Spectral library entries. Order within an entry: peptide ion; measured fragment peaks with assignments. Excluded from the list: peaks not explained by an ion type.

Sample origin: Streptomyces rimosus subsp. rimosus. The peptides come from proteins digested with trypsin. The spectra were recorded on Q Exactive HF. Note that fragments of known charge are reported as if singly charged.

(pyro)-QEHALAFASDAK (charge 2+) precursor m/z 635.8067
88.040  233 <Imm-D>
101.072  769 <Imm-Q>
102.056  532 <Imm-E>
110.072  6914 <Imm-H>
120.081  1886 <Imm-F>
129.103  5596 <y1-H2O>
130.087  2283 <y1-NH3>
147.113  4805 <y1>
157.134  230 <internal AL-CO>
159.076  420 <internal AS>
181.109  306 <internal HA-CO>
185.129  341 <internal AL>
191.119  273 <internal AF-CO>
200.140  673 <y2-H2O>
201.124  771 <y2-NH3>
209.105  672 <internal HA>
218.151  6040 <y2>
219.115  648 <internal AF>
256.164  397 <internal ALA>
290.150  319 <internal AFA>
333.178  1081 <y3>
345.141  279 <internal ASDA>
350.147  2133 <a3>
378.142  9292 <b3>
420.210  1693 <y4>
421.182  2776 <a4>
449.179  10000 <b4>
491.247  1453 <y5>
534.270  1580 <a5>
562.263  4995 <b5>
605.301  422 <a6>
633.300  4929 <b6>
638.316  2566 <y6>
691.346  229 <y7-H2O>
709.352  4946 <y7>
752.371  357 <a7>
780.369  2059 <b7>
822.438  4001 <y8>
851.403  887 <b8>
893.476  3198 <y9>
1030.534  1362 <y10>
1053.462  1399 <b10>
P(correct): 99%

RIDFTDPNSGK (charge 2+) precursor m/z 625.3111
101.108  598 <Imm-K>
112.087  505 <Imm-R-NH3>
120.082  1388 <Imm-F>
129.103  6105 <y1-H2O>
130.087  1951 <y1-NH3>
147.113  4145 <y1>
186.124  564 <y2-H2O>
187.108  837 <y2-NH3>
204.135  1770 <y2>
291.167  1560 <y3>
368.193  288 <b3-NH3>
385.218  1055 <b3>
387.201  336 <y4-H2O>
405.212  556 <y4>
484.253  286 <y5-H2O>
485.240  695 <y5-NH3>
502.263  4516 <y5>
731.341  635 <b6-NH3>
748.364  10000 <b6>
P(correct): 99%

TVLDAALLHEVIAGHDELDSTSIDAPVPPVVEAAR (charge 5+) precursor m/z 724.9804
316.151  267 <internal LDS>
317.193  143 <y3>
446.237  167 <y4>
545.305  524 <y5>
741.428  2444 <y7>
821.446  173 <y8-NH3>
838.479  10000 <y8>
937.552  257 <y9>
1034.601  750 <y10>
1162.647  203 <b11>
1258.642  158 <b24++>
1275.733  229 <b12>
1784.918  246 <b17>
1898.005  311 <b18>
2013.029  1075 <b19>
2082.054  533 <b20-H2O>
2100.064  546 <b20>
2183.097  790 <b21-H2O>
2201.101  274 <b21>
2270.133  1559 <b22-H2O>
2288.143  347 <b22>
2516.248  486 <b24>
2587.289  199 <b25>
P(correct): 99%

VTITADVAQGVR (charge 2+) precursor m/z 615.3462
86.097  10000 <Imm-L/I>
101.072  526 <Imm-Q>
112.087  200 <Imm-R-NH3>
143.118  241 <internal VA-CO>
145.098  363 <internal TA-CO>
158.093  307 <y1-NH3>
171.113  217 <internal VA>
173.093  679 <internal TA>
173.129  2251 <a2>
175.120  2235 <y1>
183.113  1735 <b2-H2O>
187.145  2397 <internal TI-CO>
197.129  674 <internal TI-H2O>
201.124  3025 <b2>
215.139  1669 <internal TI>
274.188  500 <y2>
288.119  436 <internal TAD>
296.199  1627 <b3-H2O>
298.176  484 <internal TIT-H2O>
316.188  358 <internal TIT>
331.210  634 <y3>
397.246  273 <b4-H2O>
401.203  186 <internal ITAD>
415.256  227 <b4>
459.271  588 <y4>
513.278  231 <y5-NH3>
530.307  2097 <y5>
629.376  2920 <y6>
727.372  178 <y7-NH3>
744.400  4055 <y7>
815.439  4966 <y8>
916.487  9556 <y9>
1029.571  3291 <y10>
1130.614  550 <y11>
P(correct): 99%